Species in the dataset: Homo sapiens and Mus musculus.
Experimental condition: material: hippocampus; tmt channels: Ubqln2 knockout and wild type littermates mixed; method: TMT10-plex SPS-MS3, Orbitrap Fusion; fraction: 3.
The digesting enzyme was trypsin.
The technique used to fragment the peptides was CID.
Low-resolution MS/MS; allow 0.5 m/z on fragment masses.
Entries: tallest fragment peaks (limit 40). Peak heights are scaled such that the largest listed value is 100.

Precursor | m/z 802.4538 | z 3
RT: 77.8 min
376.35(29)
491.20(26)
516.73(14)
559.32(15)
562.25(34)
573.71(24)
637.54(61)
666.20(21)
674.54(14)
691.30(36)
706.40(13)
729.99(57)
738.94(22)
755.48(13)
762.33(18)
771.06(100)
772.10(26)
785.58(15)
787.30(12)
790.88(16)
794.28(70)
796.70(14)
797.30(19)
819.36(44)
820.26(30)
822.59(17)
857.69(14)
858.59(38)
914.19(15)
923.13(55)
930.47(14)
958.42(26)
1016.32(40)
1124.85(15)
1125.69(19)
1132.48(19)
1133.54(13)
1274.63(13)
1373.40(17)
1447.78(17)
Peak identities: y1 +K[+229.1629] = 376.35, y2 +D = 491.20, y3 +A = 562.25, y4 +E = 691.30, y5 +A = 762.33, y6 +G = 819.36, y9 +GQQ = 1132.48, b5²⁺ = 516.73, b7²⁺ +LQ = 637.54, b8²⁺ +G = 666.20, b9²⁺ +Q = 729.99, b11²⁺ +QG = 822.59, b14²⁺ +AEA = 958.42, y7-NH3 = 930.47, a1 = 559.32, precursor-H2O³⁺ = 796.70, y6 M+1 = 820.26, y9 M+1 = 1133.54
Leading candidate: [+229.1629]-K[+229.1629]LTAC[+57.0215]LQGQQGAEADK[+229.1629] (99%)
Mods: a TMT 6/10/11-plex tag on the N-terminus, a TMT 6/10/11-plex tag on K1, carbamidomethylation on C5 and a TMT 6/10/11-plex tag on K16; Formula: C94[13C]12H180N25[15N]3O32S; Monoisotopic mass: 2404.3353 Da; Error: +1.8 ppm; Bond coverage: 10 of 15; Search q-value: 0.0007; Precursor neutral mass: 2404.340 Da